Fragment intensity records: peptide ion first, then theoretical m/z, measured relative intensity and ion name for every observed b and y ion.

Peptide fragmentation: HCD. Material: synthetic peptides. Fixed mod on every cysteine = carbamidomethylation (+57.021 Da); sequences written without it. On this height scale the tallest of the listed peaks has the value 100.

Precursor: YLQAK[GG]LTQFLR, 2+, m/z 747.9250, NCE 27
> 175.119 , 23 [y1]
> 277.155 , 30 [b2]
> 288.203 , 14 [y2]
> 405.213 , 47 [b3]
> 435.271 , 29 [y3]
> 476.250 , 17 [b4]
> 510.303 , 8 [y7^2]
> 545.822 , 8 [y8^2]
> 563.330 , 31 [y4]
> 604.327 , 1 [b9^2]
> 609.851 , 63 [y9^2]
> 664.378 , 71 [y5]
> 666.393 , 34 [y10^2]
> 718.388 , 31 [b5]
> 777.462 , 89 [y6]
> 831.472 , 23 [b6]
> 932.520 , 12 [b7]
> 1019.600 , 63 [y7]
> 1060.579 , 12 [b8]
> 1090.637 , 100 [y8]
> 1207.647 , 5 [b9]
> 1218.695 , 47 [y9]
> 1320.731 , 10 [b10]
> 1331.779 , 1 [y10]

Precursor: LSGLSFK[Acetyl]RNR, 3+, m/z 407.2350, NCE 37
> 175.119 , 18 [y1]
> 201.123 , 9 [b2]
> 258.145 , 13 [b3]
> 289.162 , 9 [y2]
> 308.188 , 3 [y4^2]
> 381.722 , 3 [y5^2]
> 425.238 , 14 [y6^2]
> 481.780 , 7 [y7^2]
> 510.291 , 43 [y8^2]
> 553.807 , 100 [y9^2]
> 849.469 , 3 [y6]

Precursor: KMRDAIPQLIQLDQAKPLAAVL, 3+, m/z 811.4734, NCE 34
> 132.102 , 18 [y1]
> 231.170 , 31 [y2]
> 302.207 , 1 [y3]
> 358.200 , 7 [b6^2]
> 373.245 , 1 [y4]
> 406.726 , 8 [b7^2]
> 416.244 , 4 [b3]
> 470.755 , 77 [b8^2]
> 513.303 , 35 [y10^2]
> 527.297 , 100 [b9^2]
> 531.271 , 5 [b4]
> 569.845 , 12 [y11^2]
> 583.381 , 14 [y6]
> 583.839 , 34 [b10^2]
> 602.308 , 13 [b5]
> 633.874 , 5 [y12^2]
> 647.869 , 25 [b11^2]
> 690.417 , 3 [y13^2]
> 704.411 , 9 [b12^2]
> 711.476 , 8 [y7]
> 715.392 , 95 [b6]
> 761.924 , 6 [b13^2]
> 812.445 , 9 [b7]
> 825.953 , 4 [b14^2]
> 861.472 , 9 [b15^2]
> 910.572 , 3 [y9]
> 925.519 , 5 [b16^2]
> 940.503 , 24 [b8]
> 1025.599 , 23 [y10]
> 1030.588 , 1 [b18^2]
> 1053.587 , 24 [b9]
> 1066.106 , 4 [b19^2]
> 1101.625 , 12 [b20^2]
> 1138.683 , 14 [y11]
> 1166.671 , 15 [b10]
> 1266.742 , 5 [y12]
> 1294.730 , 4 [b11]
> 1379.826 , 1 [y13]

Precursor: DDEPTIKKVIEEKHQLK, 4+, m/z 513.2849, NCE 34
> 147.113 , 31 [y1]
> 231.061 , 59 [b2]
> 260.197 , 12 [y2]
> 263.161 , 13 [y4^2]
> 327.208 , 8 [y5^2]
> 360.104 , 7 [b3]
> 375.221 , 2 [y9^3]
> 388.255 , 7 [y3]
> 391.730 , 10 [y6^2]
> 417.919 , 2 [y10^3]
> 456.251 , 7 [y7^2]
> 457.157 , 1 [b4]
> 460.617 , 2 [y11^3]
> 512.793 , 21 [y8^2]
> 525.314 , 30 [y4]
> 531.994 , 11 [y13^3]
> 562.327 , 12 [y9^2]
> 564.345 , 100 [y14^3]
> 607.359 , 5 [y15^3]
> 626.375 , 18 [y10^2]
> 645.702 , 5 [y16^3]
> 690.422 , 19 [y11^2]
> 746.964 , 13 [y12^2]
> 782.452 , 13 [y6]
> 797.488 , 16 [y13^2]
> 846.014 , 6 [y14^2]
> 911.495 , 16 [y7]
> 1024.579 , 7 [y8]
> 1123.647 , 5 [y9]

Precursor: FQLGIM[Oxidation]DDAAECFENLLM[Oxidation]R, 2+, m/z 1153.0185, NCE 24
> 175.119 , 14 [y1]
> 276.134 , 38 [b2]
> 322.154 , 18 [y2]
> 389.218 , 14 [b3]
> 435.238 , 22 [y3]
> 446.240 , 14 [b4]
> 548.323 , 12 [y4]
> 559.324 , 16 [b5]
> 662.365 , 21 [y5]
> 706.359 , 8 [b6]
> 791.408 , 17 [y6]
> 821.386 , 8 [b7]
> 873.860 , 5 [y14^2]
> 930.402 , 3 [y15^2]
> 936.413 , 12 [b8]
> 938.476 , 15 [y7]
> 958.913 , 15 [y16^2]
> 1007.450 , 12 [b9]
> 1015.455 , 100 [y17^2]
> 1078.487 , 12 [b10]
> 1079.484 , 10 [y18^2]
> 1098.507 , 35 [y8]
> 1207.530 , 12 [b11]
> 1227.550 , 40 [y9]
> 1298.587 , 34 [y10]
> 1367.561 , 5 [b12]
> 1369.624 , 16 [y11]
> 1484.651 , 11 [y12]
> 1514.629 , 4 [b13]
> 1599.678 , 18 [y13]
> 1643.672 , 6 [b14]
> 1746.713 , 29 [y14]
> 1757.715 , 2 [b15]
> 1859.797 , 3 [y15]
> 1870.799 , 6 [b16]
> 1916.819 , 16 [y16]
> 1983.883 , 3 [b17]

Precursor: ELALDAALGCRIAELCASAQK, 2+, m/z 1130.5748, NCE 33
> 147.113 , 50 [y1]
> 243.134 , 67 [b2]
> 275.171 , 58 [y2]
> 314.171 , 100 [b3]
> 346.208 , 83 [y3]
> 433.241 , 75 [y4]
> 504.278 , 50 [y5]
> 613.319 , 25 [b6]
> 664.308 , 67 [y6]
> 684.356 , 42 [b7]
> 777.392 , 33 [y7]
> 859.937 , 83 [y16^2]
> 906.435 , 17 [y8]
> 977.472 , 25 [y9]
> 1009.512 , 33 [y19^2]
> 1170.594 , 25 [b11]
> 1283.678 , 25 [b12]
> 1354.715 , 42 [b13]
> 1463.709 , 92 [y13]
> 1483.757 , 58 [b14]
> 1576.793 , 33 [y14]
> 1596.841 , 50 [b15]
> 1718.868 , 25 [y16]

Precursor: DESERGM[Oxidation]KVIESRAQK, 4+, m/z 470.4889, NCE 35
> 147.113 , 21 [y1]
> 240.133 , 4 [y6^3]
> 245.077 , 44 [b2]
> 275.171 , 1 [y2]
> 295.174 , 53 [y5^2]
> 310.850 , 2 [y8^3]
> 332.109 , 2 [b3]
> 346.208 , 2 [y3]
> 353.549 , 2 [y9^3]
> 359.696 , 6 [y6^2]
> 416.238 , 43 [y7^2]
> 465.772 , 27 [y8^2]
> 473.601 , 8 [y12^3]
> 502.310 , 2 [y4]
> 516.616 , 10 [y13^3]
> 524.740 , 6 [b9^2]
> 529.819 , 7 [y9^2]
> 545.626 , 100 [y14^3]
> 588.640 , 7 [y15^3]
> 589.342 , 26 [y5]
> 674.274 , 1 [b6]
> 718.384 , 45 [y6]
> 821.309 , 2 [b7]
> 831.468 , 47 [y7]
> 930.537 , 7 [y8]

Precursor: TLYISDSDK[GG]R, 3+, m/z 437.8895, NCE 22
> 175.119 , 2 [y1]
> 209.132 , 3 [y2^2]
> 215.139 , 46 [b2]
> 310.162 , 6 [y4^2]
> 367.675 , 2 [y5^2]
> 378.202 , 8 [b3]
> 411.191 , 14 [y6^2]
> 417.257 , 14 [y2]
> 467.733 , 23 [y7^2]
> 491.286 , 2 [b4]
> 532.284 , 6 [y3]
> 549.265 , 97 [y8^2]
> 605.807 , 8 [y9^2]
> 619.316 , 13 [y4]
> 693.345 , 1 [b6]
> 734.343 , 13 [y5]
> 821.375 , 100 [y6]
> 934.459 , 5 [y7]

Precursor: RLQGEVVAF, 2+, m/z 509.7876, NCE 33
> 166.086 , 93 [y1]
> 237.123 , 39 [y2]
> 292.661 , 4 [b5^2]
> 336.192 , 2 [y3]
> 342.195 , 3 [b6^2]
> 398.251 , 4 [b3]
> 455.272 , 1 [b4]
> 584.315 , 52 [b5]
> 683.383 , 100 [b6]
> 782.452 , 94 [b7]
> 853.489 , 44 [b8]

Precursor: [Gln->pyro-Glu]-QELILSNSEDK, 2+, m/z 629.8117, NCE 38
> 147.113 , 31 [y1]
> 241.082 , 14 [b2]
> 262.140 , 43 [y2]
> 354.166 , 46 [b3]
> 391.182 , 14 [y3]
> 467.250 , 12 [b4]
> 478.214 , 36 [y4]
> 592.257 , 20 [y5]
> 679.289 , 100 [y6]
> 792.373 , 91 [y7]
> 905.457 , 11 [y8]